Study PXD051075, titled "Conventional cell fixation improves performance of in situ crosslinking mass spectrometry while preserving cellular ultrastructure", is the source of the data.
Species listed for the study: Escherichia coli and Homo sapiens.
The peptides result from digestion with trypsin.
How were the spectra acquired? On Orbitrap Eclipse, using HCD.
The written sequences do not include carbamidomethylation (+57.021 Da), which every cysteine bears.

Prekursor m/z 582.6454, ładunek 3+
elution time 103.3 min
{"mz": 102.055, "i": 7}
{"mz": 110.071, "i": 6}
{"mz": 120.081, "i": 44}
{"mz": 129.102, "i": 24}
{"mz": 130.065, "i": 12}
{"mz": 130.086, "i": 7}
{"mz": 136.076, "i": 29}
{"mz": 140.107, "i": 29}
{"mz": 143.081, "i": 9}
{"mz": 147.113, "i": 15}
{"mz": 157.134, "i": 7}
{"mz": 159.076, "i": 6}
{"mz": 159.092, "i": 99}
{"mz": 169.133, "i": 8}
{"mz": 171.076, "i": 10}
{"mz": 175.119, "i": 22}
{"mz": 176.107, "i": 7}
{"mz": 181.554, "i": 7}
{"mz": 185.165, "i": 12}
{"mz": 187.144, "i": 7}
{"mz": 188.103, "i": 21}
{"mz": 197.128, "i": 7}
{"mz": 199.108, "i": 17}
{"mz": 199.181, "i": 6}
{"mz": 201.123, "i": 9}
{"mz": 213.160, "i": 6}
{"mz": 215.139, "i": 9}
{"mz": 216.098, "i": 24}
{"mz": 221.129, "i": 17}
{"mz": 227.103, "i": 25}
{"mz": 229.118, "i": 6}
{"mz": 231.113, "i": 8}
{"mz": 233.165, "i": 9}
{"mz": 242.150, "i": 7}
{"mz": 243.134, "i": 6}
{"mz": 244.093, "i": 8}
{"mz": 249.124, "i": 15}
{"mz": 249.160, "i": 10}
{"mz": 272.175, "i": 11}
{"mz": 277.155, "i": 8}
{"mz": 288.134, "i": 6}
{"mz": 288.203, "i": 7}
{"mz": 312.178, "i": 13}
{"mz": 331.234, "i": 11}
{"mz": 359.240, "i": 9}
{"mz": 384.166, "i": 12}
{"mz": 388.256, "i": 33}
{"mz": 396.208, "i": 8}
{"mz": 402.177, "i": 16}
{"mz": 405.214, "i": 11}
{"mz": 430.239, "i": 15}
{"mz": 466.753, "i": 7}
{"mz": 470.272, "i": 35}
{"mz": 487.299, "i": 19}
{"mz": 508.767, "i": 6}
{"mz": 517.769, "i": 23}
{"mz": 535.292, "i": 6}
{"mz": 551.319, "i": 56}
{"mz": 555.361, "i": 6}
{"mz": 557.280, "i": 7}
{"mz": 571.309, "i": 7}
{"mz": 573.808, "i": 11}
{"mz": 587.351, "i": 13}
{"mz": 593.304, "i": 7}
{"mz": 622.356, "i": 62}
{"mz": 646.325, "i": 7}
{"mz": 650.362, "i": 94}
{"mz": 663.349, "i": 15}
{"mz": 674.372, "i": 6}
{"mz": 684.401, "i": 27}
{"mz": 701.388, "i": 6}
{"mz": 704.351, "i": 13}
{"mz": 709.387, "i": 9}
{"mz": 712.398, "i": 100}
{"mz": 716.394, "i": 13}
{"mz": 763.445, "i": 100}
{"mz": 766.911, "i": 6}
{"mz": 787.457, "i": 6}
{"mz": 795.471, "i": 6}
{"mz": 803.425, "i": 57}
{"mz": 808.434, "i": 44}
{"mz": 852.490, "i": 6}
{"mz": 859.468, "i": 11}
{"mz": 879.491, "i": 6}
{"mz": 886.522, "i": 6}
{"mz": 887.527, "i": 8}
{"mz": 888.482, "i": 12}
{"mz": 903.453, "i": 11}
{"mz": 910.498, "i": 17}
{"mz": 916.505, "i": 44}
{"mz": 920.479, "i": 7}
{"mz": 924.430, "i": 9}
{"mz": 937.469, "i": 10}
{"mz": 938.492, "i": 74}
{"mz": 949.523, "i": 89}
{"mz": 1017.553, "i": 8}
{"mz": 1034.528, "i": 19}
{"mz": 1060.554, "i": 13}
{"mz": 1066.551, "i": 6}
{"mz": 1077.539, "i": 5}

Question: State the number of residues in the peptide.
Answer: 14 amino acid residues.

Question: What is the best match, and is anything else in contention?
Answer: ARLEIEPEWAYGK(+56.03)K, 0.90

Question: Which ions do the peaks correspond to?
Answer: immonium E 102.055, y1-H2O+ 129.102, y1-NH3+ 130.086, immonium Y 136.076, y1+ 147.113, immonium W 159.092, y2+ 331.234, y3+ 388.256, y6-NH3++ 396.208, YGK(+56.03) internal 405.214, b4+ 470.272, y8-H2O++ 508.767, y8++ 517.769, y4+ 551.319, y5+ 622.356, a6+ 684.401, b6+ 712.398, y6+ 808.434, a8+ 910.498, b8-H2O+ 920.479, y7+ 937.469, b8+ 938.492, y8+ 1034.528

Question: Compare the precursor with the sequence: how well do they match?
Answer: The error is -0.3 ppm, given a calculated m/z of 582.6455.

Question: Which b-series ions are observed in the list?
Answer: b4, b6 and b8.

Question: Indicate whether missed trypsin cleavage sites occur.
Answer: Number missed: 1, directly after R2.